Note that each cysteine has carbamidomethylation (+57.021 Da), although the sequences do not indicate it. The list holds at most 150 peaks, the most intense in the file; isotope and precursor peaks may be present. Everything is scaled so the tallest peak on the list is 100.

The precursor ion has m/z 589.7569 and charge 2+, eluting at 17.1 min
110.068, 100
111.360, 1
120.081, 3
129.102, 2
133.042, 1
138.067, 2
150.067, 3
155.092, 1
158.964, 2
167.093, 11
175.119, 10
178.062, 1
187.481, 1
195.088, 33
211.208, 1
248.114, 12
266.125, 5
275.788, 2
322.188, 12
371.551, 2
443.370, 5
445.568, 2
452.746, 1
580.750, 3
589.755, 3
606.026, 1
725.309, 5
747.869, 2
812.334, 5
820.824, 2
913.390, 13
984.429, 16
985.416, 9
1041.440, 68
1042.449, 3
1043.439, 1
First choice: HGATSCNEFR (99%)
PTMs: only the fixed ones | Monoisotopic mass: 1177.4935 Da | Intensity explained: 59% | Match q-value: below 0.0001 | Neutral mass: 1177.499 Da
Ion assignments:
175.119: y1
322.188: y2
725.309: y5
812.334: y6
913.390: y7
984.429: y8
1041.440: y9
195.088: b2
266.125: b3
248.114: b3-H2O
167.093: a2
580.750: p-H2O++
589.755: p++
120.081: imm(F)
133.042: imm(C(cam))
1042.449: y9 isotope

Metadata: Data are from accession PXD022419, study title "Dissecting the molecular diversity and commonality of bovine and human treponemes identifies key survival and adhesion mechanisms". Conditions of this sample: material: cell pellet. enzyme=trypsin. The instrument used was Q Exactive.